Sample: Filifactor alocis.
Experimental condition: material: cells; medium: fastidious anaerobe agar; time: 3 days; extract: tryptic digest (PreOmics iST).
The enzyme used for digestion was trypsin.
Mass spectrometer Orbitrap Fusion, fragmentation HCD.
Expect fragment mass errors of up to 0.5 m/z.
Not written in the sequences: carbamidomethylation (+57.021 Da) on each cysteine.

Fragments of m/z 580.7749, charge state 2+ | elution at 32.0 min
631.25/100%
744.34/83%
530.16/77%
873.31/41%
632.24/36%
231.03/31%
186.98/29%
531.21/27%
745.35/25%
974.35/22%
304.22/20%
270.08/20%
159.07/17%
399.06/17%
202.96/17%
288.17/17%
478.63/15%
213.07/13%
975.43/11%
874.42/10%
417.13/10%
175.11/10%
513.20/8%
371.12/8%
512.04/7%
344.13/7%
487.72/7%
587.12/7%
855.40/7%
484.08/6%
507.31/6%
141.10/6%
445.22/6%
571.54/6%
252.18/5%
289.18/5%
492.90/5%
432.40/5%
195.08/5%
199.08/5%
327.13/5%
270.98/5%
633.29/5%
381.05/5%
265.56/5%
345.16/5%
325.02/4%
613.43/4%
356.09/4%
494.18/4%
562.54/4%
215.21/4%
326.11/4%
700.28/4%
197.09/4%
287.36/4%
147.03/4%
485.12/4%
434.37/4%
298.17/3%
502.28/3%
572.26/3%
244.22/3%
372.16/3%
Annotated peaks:
- 175.11: y1
- 304.22: y2
- 631.25: y5
- 744.34: y6
- 873.31: y7
- 974.35: y8
- 487.72: y8++
- 186.98: b2
- 288.17: b3
- 417.13: b4
- 513.20: y4-NH3
- 855.40: y7-H2O
- 270.08: b3-H2O
- 399.06: b4-H2O
- 159.07: a2
- 700.28: a7
- 530.16: y4 or b5
- 632.24: y5 iso1
- 745.35: y6 iso1
- 874.42: y7 iso1
- 975.43: y8 iso1
Best hit: GETEITPEER - firm, 99%
Monoisotopic mass: 1159.5357 Da | Backbone bonds with an ion: 6 of 9 | Protein match: DNA-directed RNA polymerase subunit beta (rpoB, E8RK56) | Species: Filifactor alocis | Precursor neutral mass: 1159.535 Da | Stretches of unproven order: G1-E2, T6-E8